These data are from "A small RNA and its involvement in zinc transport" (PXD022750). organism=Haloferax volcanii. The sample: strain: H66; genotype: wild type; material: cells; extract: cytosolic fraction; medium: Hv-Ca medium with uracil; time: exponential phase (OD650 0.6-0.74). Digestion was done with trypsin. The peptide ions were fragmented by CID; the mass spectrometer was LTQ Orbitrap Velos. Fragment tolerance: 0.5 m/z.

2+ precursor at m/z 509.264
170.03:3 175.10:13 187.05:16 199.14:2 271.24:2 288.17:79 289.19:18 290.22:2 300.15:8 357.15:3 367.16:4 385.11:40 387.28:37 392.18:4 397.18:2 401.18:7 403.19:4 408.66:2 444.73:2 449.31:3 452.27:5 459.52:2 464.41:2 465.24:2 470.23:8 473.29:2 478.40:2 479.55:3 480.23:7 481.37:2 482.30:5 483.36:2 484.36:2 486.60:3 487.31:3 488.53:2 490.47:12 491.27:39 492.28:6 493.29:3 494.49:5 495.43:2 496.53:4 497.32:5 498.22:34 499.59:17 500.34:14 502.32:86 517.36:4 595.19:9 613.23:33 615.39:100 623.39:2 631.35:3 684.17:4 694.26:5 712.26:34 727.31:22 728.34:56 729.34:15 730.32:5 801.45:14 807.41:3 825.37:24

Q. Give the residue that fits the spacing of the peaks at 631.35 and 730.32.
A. It works out to 98.97, which fits valine (V) (residue mass 99.07).

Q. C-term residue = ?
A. That is arginine (R).

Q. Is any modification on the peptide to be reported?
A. Modifications to report: none.

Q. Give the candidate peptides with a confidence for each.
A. ESGELDVLR (very high)

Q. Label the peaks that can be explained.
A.
175.10 → y1 +R
288.17 → y2 +L
387.28 → y3 +V
502.32 → y4 +D
615.39 → y5 +L
801.45 → y7 +GE
403.19 → b4
631.35 → b6 +LD
730.32 → b7 +V
271.24 → y2-NH3
484.36 → y4-H2O
727.31 → y6-NH3
199.14 → b2-H2O
385.11 → b4-H2O
498.22 → b5-H2O
613.23 → b6-H2O
712.26 → b7-H2O
825.37 → b8-H2O
500.34 → parent-H2O^2